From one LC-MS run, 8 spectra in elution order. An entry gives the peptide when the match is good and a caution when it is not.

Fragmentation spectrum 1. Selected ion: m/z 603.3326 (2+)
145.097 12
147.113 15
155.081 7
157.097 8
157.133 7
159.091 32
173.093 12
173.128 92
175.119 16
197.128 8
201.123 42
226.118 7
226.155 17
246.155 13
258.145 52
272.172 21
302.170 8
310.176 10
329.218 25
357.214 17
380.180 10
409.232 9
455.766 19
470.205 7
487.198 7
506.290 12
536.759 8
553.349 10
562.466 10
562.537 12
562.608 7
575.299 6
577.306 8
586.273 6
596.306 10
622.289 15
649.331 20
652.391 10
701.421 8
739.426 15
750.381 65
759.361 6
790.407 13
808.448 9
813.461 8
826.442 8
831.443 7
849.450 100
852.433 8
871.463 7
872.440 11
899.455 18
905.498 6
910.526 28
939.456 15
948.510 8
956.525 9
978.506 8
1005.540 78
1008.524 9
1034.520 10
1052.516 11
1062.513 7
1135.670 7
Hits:
  SLGVVTC(cam)GSVVK | 0.99
Mods: carbamidomethylation on C7; Mass error: +1.7 ppm; Share of listed intensity explained: 49%; Source protein: Stromal cell-derived factor 2 (SDF2, Q99470); Protein positions: 20-31; Protein's organism: Homo sapiens; Measured neutral mass: 1204.651 Da
Annotated peaks:
147.113 → y1
649.331 → y6
750.381 → y7
849.450 → y8
948.510 → y9
1005.540 → y10
201.123 → b2
258.145 → b3
357.214 → b4
831.443 → y8-H2O
173.128 → a2
329.218 → a4
157.097 → internal GV

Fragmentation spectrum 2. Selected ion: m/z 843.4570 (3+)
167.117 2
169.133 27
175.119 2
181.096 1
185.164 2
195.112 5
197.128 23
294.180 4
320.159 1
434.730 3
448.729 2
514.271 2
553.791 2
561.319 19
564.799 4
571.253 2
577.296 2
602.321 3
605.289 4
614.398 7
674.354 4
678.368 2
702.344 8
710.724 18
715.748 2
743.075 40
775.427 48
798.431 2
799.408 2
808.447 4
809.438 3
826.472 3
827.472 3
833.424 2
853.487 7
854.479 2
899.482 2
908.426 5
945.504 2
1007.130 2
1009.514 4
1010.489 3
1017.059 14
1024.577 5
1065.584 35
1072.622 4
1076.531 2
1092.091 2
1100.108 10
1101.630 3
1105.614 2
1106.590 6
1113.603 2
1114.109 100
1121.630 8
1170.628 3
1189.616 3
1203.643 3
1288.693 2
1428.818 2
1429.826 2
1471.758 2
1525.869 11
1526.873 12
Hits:
  (carb)-PC(cam)PPLSLPPVYASPLPARAKTPR | 0.60
  AVNTQALSGAGILRM(ox)VNKAADAVNK | 0.05
Measured neutral mass: 2527.349 Da
Annotated peaks (top candidate):
175.119 → y1
1526.873 → y14

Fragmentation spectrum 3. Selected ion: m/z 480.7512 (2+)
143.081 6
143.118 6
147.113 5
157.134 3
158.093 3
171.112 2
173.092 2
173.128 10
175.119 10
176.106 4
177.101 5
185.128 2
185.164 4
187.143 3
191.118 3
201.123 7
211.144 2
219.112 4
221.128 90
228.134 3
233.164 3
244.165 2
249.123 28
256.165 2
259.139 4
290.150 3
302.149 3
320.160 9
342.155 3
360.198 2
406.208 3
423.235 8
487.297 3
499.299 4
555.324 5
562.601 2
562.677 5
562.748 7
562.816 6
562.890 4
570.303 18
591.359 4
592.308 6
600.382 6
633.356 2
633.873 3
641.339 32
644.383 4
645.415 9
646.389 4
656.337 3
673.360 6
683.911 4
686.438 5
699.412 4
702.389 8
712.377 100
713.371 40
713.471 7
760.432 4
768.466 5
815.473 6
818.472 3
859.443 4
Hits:
  TFAAFFTR | 0.99
Mods: none; Mass error: +1.4 ppm; Share of listed intensity explained: 58%; Source protein: Transketolase (TKT, P29401); Protein positions: 388-395; Protein's organism: Homo sapiens; Measured neutral mass: 959.488 Da
Annotated peaks:
175.119 → y1
423.235 → y3
570.303 → y4
641.339 → y5
712.377 → y6
859.443 → y7
249.123 → b2
320.160 → b3
158.093 → y1-NH3
259.139 → y2-NH3
406.208 → y3-NH3
302.149 → b3-H2O
221.128 → a2
143.081 → internal AA
191.118 → internal FA-CO
219.112 → internal FA
290.150 → internal FAA

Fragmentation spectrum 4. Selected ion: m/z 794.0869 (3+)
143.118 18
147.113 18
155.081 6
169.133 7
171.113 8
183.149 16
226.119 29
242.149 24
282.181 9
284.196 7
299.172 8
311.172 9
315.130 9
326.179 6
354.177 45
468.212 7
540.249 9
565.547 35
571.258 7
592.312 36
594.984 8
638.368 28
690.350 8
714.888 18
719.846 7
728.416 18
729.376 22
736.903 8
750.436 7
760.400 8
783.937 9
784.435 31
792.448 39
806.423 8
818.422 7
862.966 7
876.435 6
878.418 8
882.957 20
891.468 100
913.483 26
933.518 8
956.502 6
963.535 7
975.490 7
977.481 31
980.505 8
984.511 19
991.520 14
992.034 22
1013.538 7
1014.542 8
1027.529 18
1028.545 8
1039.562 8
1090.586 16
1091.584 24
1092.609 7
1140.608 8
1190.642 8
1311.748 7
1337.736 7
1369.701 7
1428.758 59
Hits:
  GIIQGEPGAQPQLITFHPSFNK picked at isotope +1 | 0.90
Mods: none; Share of listed intensity explained: 49%; Source protein: Aladin (AAAS, Q9NRG9); Protein positions: 445-466; Protein's organism: Homo sapiens; Measured neutral mass: 2379.239 Da (M+1 peak)
Annotated peaks:
147.113 → y1
592.312 → y5
729.376 → y6
876.435 → y7
977.481 → y8
1090.586 → y9
1428.758 → y12
714.888 → y12++
891.468 → y16++
984.511 → y18++
171.113 → b2
284.196 → b3
882.957 → y16-NH3++
975.490 → y18-H2O++
143.118 → a2
226.119 → internal PGA
299.172 → internal IQG
315.130 → internal QGE
354.177 → internal QPQ
1091.584 → y9 isotope

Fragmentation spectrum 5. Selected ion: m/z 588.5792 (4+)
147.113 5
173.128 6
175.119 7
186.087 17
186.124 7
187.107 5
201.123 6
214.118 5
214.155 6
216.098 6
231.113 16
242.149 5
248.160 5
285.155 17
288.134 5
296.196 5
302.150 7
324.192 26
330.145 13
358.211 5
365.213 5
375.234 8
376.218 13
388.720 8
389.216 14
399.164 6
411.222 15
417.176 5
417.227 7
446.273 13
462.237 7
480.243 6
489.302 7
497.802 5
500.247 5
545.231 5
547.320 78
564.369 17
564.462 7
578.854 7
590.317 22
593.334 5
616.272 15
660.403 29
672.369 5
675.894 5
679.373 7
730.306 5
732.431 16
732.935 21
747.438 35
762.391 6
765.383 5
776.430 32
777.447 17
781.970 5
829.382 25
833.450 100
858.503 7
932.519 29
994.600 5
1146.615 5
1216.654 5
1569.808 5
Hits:
  TYTN(deam)LNRLISQIVSSITASLR | 0.30
  TYTNLN(deam)RLISQIVSSITASLR | 0.30
  TYTNLNRLISQ(deam)IVSSITASLR | 0.25
The doubt is over which residue is modified.
Measured neutral mass: 2350.288 Da
Annotated peaks (top candidate):
175.119 → y1
375.234 → y3
446.273 → y4
547.320 → y5
660.403 → y6
747.438 → y7
358.211 → y3-NH3
365.213 → y7-H2O++

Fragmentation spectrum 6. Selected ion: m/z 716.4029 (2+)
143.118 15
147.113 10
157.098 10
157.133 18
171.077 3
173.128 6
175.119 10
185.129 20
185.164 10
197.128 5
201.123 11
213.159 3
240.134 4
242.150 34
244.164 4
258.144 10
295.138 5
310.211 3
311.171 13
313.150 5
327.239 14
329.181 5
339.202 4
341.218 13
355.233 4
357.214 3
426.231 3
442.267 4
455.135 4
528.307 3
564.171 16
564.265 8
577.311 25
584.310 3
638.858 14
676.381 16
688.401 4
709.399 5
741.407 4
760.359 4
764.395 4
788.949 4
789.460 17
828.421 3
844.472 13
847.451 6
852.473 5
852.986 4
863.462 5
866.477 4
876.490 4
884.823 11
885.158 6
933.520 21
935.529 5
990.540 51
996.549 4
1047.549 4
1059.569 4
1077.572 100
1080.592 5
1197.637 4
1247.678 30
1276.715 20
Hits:
  ALGLSGGSLVSMLAR | 0.99
Mods: none; Mass error: -0.2 ppm; Share of listed intensity explained: 61%; Source protein: 6-phosphogluconolactonase (PGLS, O95336); Protein positions: 42-56; Protein's organism: Homo sapiens; Measured neutral mass: 1430.791 Da
Annotated peaks:
175.119 → y1
577.311 → y5
676.381 → y6
789.460 → y7
876.490 → y8
933.520 → y9
990.540 → y10
1077.572 → y11
1247.678 → y13
185.129 → b2
242.150 → b3
355.233 → b4
442.267 → b5
1059.569 → y11-H2O
157.133 → a2
327.239 → a4
173.128 → internal LS-CO
185.164 → internal LV-CO
201.123 → internal LS
213.159 → internal LV
240.134 → internal GLS-H2O
258.144 → internal GLS
357.214 → internal GSLV

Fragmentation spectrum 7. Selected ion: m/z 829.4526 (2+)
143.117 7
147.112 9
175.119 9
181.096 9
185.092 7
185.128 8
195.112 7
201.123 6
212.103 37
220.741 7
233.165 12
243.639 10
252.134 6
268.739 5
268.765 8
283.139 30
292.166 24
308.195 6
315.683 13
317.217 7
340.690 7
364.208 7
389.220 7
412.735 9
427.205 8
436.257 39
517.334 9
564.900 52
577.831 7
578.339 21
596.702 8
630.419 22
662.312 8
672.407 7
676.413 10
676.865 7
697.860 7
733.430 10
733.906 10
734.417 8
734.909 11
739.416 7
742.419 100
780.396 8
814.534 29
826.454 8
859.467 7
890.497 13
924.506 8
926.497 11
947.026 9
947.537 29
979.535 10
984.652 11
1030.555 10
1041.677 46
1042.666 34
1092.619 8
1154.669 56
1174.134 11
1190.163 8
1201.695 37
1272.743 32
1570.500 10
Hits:
  SSPNAC(cam)GGIALILSGLK | 0.99
Mods: carbamidomethylation on C6; Mass error: +2.3 ppm; Share of listed intensity explained: 34%; Source protein: Tripeptidyl-peptidase 2 (TPP2, P29144); Protein positions: 451-467; Protein's organism: Homo sapiens; Measured neutral mass: 1656.891 Da
Annotated peaks:
147.112 → y1
317.217 → y3
517.334 → y5
630.419 → y6
814.534 → y8
984.652 → y10
1041.677 → y11
1201.695 → y12
1272.743 → y13
742.419 → y15++
733.906 → y15-NH3++
283.139 → internal PNA

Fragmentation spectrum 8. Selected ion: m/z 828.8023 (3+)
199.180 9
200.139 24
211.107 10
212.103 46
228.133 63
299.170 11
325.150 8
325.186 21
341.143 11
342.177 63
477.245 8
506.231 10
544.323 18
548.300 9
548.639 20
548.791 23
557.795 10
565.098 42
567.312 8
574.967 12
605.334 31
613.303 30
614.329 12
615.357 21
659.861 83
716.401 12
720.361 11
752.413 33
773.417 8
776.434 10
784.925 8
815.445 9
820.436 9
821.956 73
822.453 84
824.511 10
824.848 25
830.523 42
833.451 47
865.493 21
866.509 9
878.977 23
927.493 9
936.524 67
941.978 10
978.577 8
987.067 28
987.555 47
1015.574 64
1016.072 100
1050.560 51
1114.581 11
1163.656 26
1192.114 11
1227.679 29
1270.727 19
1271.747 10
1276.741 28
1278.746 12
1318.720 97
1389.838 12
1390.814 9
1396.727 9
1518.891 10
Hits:
  LNNLGPSASLQLLLNPLLHGSAGGK | 0.90
Mods: none; Mass error: -0.4 ppm; Share of listed intensity explained: 40%; Source protein: Ribonucleoprotein PTB-binding 1 (RAVER1, Q8IY67); Protein positions: 334-358; Protein's organism: Homo sapiens; Measured neutral mass: 2483.385 Da
Annotated peaks:
613.303 → y7
936.524 → y10
1050.560 → y11
1163.656 → y12
1276.741 → y13
1389.838 → y14
987.067 → y20++
1015.574 → y21++
228.133 → b2
342.177 → b3
822.453 → y9-NH3
211.107 → b2-NH3
325.150 → b3-NH3
200.139 → a2
325.186 → internal LNP
1016.072 → y21++ isotope

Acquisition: The material is from Homo sapiens. Recorded for this sample: strain: NB4; material: cells; medium: RPMI-1640; method: label-free nanoLC-MS/MS, Q Exactive, Top10 HCD. Ions fragmented via HCD.